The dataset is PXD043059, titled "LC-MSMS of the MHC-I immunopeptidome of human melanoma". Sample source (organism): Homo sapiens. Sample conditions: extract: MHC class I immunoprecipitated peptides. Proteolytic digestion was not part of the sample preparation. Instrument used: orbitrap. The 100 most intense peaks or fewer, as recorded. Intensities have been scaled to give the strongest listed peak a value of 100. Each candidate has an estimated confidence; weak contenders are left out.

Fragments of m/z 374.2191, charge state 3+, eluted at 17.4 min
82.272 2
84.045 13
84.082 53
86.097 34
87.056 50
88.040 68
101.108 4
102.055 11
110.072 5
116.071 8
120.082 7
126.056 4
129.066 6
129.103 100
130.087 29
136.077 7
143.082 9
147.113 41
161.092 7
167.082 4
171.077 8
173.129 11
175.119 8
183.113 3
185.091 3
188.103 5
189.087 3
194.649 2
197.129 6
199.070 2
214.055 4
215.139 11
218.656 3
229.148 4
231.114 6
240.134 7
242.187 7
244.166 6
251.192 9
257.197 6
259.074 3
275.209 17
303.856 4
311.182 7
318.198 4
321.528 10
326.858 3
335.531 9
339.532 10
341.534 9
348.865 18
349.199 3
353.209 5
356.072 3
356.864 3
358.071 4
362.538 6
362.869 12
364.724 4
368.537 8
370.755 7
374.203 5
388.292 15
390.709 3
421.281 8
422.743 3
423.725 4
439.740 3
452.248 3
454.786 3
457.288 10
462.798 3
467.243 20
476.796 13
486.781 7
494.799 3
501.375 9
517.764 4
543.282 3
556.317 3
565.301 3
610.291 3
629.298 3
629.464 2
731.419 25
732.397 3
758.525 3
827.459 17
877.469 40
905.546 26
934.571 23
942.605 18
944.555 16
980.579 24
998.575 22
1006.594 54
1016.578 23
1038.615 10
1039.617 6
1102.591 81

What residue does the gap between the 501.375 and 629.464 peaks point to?
The difference is 128.089, which corresponds to lysine (K), residue mass 128.095.

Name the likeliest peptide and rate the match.
NTM[Oxidation]EKLIKK (0.99)

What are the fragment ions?
| m/z | ion |
|---|---|
| 84.045 | E-18 immonium |
| 84.082 | K-17 immonium |
| 86.097 | L/I immonium |
| 87.056 | a1 |
| 101.108 | K immonium |
| 102.055 | E immonium |
| 129.103 | y1-18 |
| 130.087 | y1-17 |
| 147.113 | y1 |
| 188.103 | a2 |
| 194.649 | y3^2+ |
| 199.070 | b2-17 |
| 251.192 | y4^2+ |
| 257.197 | y2-18 |
| 275.209 | y2 |
| 368.537 | precursor-17^3+ |
| 370.755 | y6-18^2+ |
| 388.292 | y3 |
| 423.725 | b7^2+ |
| 494.799 | y8-18^2+ |
| 501.375 | y4 |
| 629.464 | y5 |
| 758.525 | y6 |
| 905.546 | y7 |
| 942.605 | y8-64 |
| 1006.594 | y8 |

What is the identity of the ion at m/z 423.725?
The ion observed at m/z 423.725 is b7^2+. It represents the first 7 residues (NTMEKLI), charge 2+.

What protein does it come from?
Mitogen-activated protein kinase kinase kinase 12 (MAP3K12, Q12852), residues 484 to 492.

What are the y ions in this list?
y1, y2, y3, y4, y5, y6, y7 and y8.